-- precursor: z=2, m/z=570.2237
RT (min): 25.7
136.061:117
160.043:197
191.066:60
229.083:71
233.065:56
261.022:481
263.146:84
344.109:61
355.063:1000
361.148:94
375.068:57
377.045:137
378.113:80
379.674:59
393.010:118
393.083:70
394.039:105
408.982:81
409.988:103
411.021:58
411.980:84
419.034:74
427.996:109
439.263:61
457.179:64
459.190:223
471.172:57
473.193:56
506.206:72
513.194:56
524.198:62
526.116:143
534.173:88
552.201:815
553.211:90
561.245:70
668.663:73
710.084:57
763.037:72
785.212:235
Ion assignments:
191.07  y2
229.08  b2
344.11  b3
Match: [Acetyl]-ADDLDFETGD
Reliability: 0.90
Other candidates: n/a
Modified residues: acetylation on the N-terminus
Chemical formula: C47H66N10O23
Theoretical neutral mass: 1138.4302 Da
Error: +2.3 ppm
Bond coverage: 3 of 9

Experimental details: Organism(s): Homo sapiens. Conditions of this sample: strain: A375; material: melanoma cells; genotype: wild type; extract: MHC class I immunopeptides (mild acid elution); method: Orbitrap Astral, data dependent acquisition. Measurement was carried out with no protease digestion. Method used for fragmentation: HCD.